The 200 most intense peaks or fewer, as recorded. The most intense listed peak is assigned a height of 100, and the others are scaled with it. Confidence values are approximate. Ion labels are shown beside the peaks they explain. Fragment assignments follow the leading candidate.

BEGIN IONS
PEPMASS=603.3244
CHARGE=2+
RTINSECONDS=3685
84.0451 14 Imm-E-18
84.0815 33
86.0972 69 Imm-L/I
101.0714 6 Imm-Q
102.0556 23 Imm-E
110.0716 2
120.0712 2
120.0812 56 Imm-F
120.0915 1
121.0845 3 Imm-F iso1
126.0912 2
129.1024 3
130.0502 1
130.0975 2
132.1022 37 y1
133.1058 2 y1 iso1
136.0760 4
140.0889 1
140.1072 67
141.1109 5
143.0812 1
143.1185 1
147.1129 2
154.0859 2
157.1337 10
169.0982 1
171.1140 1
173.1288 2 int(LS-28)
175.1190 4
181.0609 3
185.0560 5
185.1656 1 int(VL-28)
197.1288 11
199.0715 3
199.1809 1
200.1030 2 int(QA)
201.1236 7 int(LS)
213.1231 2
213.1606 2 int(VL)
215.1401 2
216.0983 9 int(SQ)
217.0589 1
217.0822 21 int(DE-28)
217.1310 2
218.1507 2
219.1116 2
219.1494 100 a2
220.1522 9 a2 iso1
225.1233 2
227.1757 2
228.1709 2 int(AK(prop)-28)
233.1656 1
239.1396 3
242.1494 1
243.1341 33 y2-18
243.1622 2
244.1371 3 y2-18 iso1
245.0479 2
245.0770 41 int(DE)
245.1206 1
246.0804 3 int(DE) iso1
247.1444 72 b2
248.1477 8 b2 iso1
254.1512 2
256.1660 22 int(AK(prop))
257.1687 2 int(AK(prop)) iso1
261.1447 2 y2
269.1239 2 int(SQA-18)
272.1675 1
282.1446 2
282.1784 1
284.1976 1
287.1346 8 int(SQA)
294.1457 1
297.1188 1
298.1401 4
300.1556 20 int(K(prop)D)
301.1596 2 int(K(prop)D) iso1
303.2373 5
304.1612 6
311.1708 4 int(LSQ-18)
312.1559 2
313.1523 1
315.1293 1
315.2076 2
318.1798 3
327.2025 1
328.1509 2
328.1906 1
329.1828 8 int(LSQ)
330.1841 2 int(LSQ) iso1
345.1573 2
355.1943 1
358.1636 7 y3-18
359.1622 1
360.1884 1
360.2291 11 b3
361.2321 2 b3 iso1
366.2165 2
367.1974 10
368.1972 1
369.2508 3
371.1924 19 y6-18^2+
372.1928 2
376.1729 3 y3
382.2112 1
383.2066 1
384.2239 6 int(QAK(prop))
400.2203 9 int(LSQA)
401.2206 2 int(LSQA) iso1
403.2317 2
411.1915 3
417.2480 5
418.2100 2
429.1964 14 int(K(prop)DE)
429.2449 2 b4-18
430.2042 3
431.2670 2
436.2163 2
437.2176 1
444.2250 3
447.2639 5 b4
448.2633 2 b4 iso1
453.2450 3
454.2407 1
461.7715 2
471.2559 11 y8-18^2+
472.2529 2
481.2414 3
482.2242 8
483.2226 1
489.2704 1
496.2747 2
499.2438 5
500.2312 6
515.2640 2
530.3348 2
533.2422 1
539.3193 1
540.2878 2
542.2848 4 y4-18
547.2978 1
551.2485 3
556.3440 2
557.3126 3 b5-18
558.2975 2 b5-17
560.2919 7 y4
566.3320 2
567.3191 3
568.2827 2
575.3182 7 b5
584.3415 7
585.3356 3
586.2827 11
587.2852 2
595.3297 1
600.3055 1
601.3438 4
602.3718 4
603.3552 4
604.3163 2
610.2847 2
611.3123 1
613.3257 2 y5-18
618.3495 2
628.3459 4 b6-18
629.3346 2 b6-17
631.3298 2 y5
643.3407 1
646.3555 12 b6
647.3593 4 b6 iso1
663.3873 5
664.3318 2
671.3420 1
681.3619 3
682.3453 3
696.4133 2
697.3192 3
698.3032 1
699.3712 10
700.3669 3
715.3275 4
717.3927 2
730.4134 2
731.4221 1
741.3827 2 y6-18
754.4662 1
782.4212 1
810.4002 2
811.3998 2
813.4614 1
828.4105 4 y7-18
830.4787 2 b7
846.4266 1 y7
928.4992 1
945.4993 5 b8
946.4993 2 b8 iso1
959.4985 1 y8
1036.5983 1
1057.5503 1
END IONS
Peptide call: FVLSQAK(prop)DEL (prob. 90%)
PTMs: propionylation on K7
Chemical formula: C55H88N12O18
Precursor error: +0.2 ppm
Bonds covered: 8 of 9
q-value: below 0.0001
From protein: Thioredoxin domain-containing protein 5 (TXNDC5, Q8NBS9)
Protein positions: 423-432
Protein's organism: Homo sapiens
Observed mass: 1204.634 Da
Order taken from the database: F1-V2

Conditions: organism=Homo sapiens. Sample conditions: strain: U2OS; material: cells (histone gel bands from total extract). Protein digestion was performed with trypsin. Recorded with HCD fragmentation (instrument: Q Exactive HF).